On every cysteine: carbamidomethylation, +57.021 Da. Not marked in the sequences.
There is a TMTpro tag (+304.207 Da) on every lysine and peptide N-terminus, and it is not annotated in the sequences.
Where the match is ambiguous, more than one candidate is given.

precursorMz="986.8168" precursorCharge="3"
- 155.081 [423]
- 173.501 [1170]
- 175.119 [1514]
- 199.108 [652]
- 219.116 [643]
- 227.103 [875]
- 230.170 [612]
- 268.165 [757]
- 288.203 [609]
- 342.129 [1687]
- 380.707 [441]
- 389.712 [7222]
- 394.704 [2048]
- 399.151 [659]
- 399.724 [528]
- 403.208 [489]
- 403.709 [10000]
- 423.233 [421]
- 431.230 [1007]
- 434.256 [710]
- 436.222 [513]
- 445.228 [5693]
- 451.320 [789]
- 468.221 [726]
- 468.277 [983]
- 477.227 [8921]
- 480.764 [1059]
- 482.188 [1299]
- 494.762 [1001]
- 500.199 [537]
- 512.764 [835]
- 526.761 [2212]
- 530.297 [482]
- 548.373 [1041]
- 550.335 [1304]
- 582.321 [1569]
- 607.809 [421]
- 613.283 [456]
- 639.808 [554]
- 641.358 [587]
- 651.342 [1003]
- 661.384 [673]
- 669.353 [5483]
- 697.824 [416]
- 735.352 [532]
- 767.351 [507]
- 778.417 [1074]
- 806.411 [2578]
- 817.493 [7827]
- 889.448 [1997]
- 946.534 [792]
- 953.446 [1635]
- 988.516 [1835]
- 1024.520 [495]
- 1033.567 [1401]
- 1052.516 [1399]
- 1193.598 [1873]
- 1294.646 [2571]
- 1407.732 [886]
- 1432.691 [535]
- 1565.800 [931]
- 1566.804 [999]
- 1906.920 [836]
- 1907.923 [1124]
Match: YNSHM(+15.99)VPEDGTLTCSEPGIYVLR (confidence 0.99)
Modifications: oxidation on M5 | Formula: C122[13C]7H201N31[15N]2O42S2 | Mass error: +2.1 ppm | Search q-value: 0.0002 | Protein match: SEC14-like protein 2 (Sec14l2, Q99MS0) | Residues: 342-364 | Species: Rattus norvegicus | Residues whose order the peaks leave open: P7-E8, G10-T11, P17-I19, Y20-V21
Labelled peaks: 403.709 -> b4^2+, 477.227 -> b5^2+, 817.493 -> y7, 669.353 -> b3, 806.411 -> b4, 1294.646 -> y11, 526.761 -> b6^2+, 394.704 -> b4-H2O^2+, 889.448 -> b5-CH4SO, 1193.598 -> y10, 988.516 -> b6-CH4SO, 342.129 -> internal-PED, 953.446 -> b5, 582.321 -> b2, 175.119 -> y1, 1033.567 -> y9, 1052.516 -> b6, 550.335 -> y4, 1907.923 -> y17 M+1, 778.417 -> a4, 431.230 -> internal-PGIY, 651.342 -> b3-H2O, 1566.804 -> y14 M+1, 468.277 -> b1, 1565.800 -> y14, 1407.732 -> y12, 227.103 -> internal-PE, 1906.920 -> y17, 946.534 -> y8, 268.165 -> internal-PGI, 468.221 -> b5-H2O^2+, 399.151 -> internal-PEDG, 199.108 -> internal-PE-CO, 288.203 -> y2, 641.358 -> a3, 639.808 -> b8^2+, 500.199 -> internal-PEDGT, 767.351 -> b11-H2O^2+, 1024.520 -> a6, 530.297 -> internal-PGIYV, 613.283 -> internal-PEDGTL, 155.081 -> internal-PG

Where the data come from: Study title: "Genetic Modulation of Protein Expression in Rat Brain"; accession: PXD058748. Material from Rattus norvegicus was analysed. Recorded for this sample: material: whole brain. For digestion, trypsin was used. The measurements used Orbitrap Fusion as the mass spectrometer and HCD for fragmentation.